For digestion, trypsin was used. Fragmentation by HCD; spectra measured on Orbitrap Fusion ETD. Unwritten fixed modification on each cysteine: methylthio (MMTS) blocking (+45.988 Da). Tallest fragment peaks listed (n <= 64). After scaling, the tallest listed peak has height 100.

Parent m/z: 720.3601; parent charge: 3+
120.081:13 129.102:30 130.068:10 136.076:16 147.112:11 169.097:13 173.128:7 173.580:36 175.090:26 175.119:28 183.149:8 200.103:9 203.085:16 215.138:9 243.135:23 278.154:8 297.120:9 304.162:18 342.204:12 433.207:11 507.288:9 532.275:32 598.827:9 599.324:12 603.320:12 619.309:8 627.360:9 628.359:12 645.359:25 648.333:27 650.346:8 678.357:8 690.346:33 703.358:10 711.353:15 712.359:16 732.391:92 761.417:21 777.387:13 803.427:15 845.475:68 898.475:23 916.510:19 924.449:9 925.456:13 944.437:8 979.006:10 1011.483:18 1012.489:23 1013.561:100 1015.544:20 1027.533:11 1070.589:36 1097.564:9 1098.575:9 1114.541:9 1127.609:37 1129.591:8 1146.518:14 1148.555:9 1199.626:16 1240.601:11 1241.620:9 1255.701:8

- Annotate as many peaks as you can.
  [(169.097, "int(PA)"), (175.090, "a2"), (175.119, "y1"), (203.085, "b2"), (215.138, "int(EL-CO)"), (243.135, "int(EL)"), (304.162, "y2"), (342.204, "int(LVE)"), (433.207, "y3"), (507.288, "y9(2+)"), (532.275, "y4"), (628.359, "y11(2+)"), (645.359, "y5"), (732.391, "y6"), (845.475, "y7"), (916.510, "y8"), (979.006, "y17(2+)"), (1013.561, "y9"), (1127.609, "y10"), (1146.518, "b10"), (1255.701, "y11")]

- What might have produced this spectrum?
  MANSEEELKNPAISLVEER (very strong, 99%)
Another precursor seems to contribute: QADLSFSSPVEMK, charge 2, m/z 719.85; its peaks: y1 147.112, b2 200.103, y2 278.154, y5 603.320, y7 777.387, y8 924.449, y9 1011.483